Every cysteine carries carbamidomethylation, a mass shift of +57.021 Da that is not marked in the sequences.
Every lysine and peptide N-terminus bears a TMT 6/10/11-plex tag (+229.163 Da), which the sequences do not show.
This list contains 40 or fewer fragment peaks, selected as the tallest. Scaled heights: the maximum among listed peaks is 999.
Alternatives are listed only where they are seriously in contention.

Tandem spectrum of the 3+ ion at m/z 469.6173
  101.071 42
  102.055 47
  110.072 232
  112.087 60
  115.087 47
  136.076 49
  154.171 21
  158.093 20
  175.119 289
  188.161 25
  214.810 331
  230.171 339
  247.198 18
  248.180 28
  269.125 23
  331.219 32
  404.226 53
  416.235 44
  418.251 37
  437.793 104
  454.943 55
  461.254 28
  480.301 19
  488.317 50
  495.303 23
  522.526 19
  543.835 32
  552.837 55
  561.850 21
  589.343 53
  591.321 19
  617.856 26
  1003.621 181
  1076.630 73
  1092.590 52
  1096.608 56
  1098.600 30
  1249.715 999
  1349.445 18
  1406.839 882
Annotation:
- 175.119: y1 +R
- 404.226: y3 +TQ
- 495.303: y6++ +VKE
- 1076.630: y7 +S
- 331.219: b1 +T
- 418.251: b2 +S
- 437.793: b4++ +VK
- 1003.621: b5 +E
- 552.837: b6++ +T
- 158.093: y1-NH3
- 543.835: b6-H2O++
- 1406.839: precursor
- 101.071: imm Q
- 102.055: imm E
- 112.087: imm R-NH3
- 230.171: cleaved tag
Sequence: TSVKETQR
Estimated confidence: confident
Theoretical neutral mass: 1405.8295 Da
Mass error: +0.4 ppm
Bonds covered: 6 of 7
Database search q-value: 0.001
Taxon: Homo sapiens
Observed mass: 1405.830 Da

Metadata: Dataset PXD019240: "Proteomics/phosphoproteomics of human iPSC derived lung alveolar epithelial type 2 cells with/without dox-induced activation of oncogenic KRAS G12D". The sample analysed here came from Homo sapiens. Experimental condition: strain: iPSC line with NKX2-1 GFP and SFTPC tdTomato reporters; material: iPSC-derived alveolar epithelial type 2 cells; genotype: doxycycline-inducible KRAS G12D in AAVS1; extract: whole proteome; tmt mix: doxycycline vs vehicle. The digesting enzyme was trypsin. The experiment used Q Exactive HF-X as its mass spectrometer. Processing: isotope clusters collapsed and converted to charge 1; other peaks left as measured.